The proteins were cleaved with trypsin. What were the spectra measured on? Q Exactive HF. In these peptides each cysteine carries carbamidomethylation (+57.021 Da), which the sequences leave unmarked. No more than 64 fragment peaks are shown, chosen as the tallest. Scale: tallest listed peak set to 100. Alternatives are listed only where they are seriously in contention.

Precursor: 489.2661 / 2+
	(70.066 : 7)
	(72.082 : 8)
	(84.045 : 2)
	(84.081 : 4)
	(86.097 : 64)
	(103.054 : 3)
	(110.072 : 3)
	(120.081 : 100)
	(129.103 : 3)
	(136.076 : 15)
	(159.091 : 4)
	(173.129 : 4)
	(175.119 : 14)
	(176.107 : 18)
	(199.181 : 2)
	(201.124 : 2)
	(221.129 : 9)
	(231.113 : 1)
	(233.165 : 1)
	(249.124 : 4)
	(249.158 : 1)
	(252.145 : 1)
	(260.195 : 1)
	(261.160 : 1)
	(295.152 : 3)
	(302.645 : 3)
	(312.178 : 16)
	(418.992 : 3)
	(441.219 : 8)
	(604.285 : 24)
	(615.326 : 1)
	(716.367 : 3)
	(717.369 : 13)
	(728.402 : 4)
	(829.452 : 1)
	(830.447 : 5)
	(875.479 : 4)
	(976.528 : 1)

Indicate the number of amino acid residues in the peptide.
It has 7 residues.

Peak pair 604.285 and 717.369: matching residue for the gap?
Observed 113.084, residue mass 113.084, matched to leucine or isoleucine (L/I).

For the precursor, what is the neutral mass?
Taking the proton mass 1.00728 off the m/z and then multiplying by 2 gives 976.518 Da.

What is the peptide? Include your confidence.
FLIYEHR (prob. 99%)

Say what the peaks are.
* 120.081 = imm F
* 86.097 = imm L/I
* 604.285 = y4
* 312.178 = y2
* 136.076 = imm Y
* 175.119 = y1
* 717.369 = y5
* 441.219 = y3
* 830.447 = y6
* 302.645 = y4++
* 295.152 = y2-NH3
* 110.072 = imm H
* 84.045 = imm E-H2O
* 233.165 = a2
* 261.160 = b2

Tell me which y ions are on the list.
y1, y2, y3, y4, y5 and y6.

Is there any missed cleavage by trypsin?
There are none.

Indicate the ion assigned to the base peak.
That's imm F at m/z 120.081, in other words the immonium ion of phenylalanine.

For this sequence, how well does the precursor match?
Computed m/z 489.2638, giving +4.7 ppm error.